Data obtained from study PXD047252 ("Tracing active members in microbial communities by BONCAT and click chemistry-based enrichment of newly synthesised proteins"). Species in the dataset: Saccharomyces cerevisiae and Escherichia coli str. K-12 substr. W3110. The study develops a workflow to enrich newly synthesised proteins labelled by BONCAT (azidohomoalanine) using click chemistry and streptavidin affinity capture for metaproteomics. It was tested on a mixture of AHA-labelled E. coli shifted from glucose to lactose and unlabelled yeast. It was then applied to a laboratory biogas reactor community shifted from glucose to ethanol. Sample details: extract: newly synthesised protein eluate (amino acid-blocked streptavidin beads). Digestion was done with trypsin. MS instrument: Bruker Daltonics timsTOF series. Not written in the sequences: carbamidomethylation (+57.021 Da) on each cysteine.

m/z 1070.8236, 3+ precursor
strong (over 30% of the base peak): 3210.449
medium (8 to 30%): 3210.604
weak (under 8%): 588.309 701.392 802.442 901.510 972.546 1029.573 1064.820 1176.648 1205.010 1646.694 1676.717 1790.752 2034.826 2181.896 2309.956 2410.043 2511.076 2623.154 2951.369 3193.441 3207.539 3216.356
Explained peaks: 588.31 [y5], 701.39 [y6 +I], 802.44 [y7 +T], 901.51 [y8 +V], 972.55 [y9 +A], 1029.57 [y10 +G], 2951.37 [y26], 1676.72 [b14], 1790.75 [b15 +N], 2034.83 [b17 +DE], 2181.90 [b18 +F], 2309.96 [b20 +GA], 1205.01 [b21(2+) +V], 2623.15 [b23 +TI], 1064.82 [precursor-H2O(3+)], 3210.45 [precursor]
Top candidate: VCPQDRLCEGSCTLNDEFGAVTIGNIER
P(correct): 0.90
Competing matches: none close
Precursor error: -1.6 ppm
Matched intensity: 79%
Bonds covered: 10 of 27
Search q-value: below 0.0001
Species: Escherichia coli
Precursor neutral mass: 3209.449 Da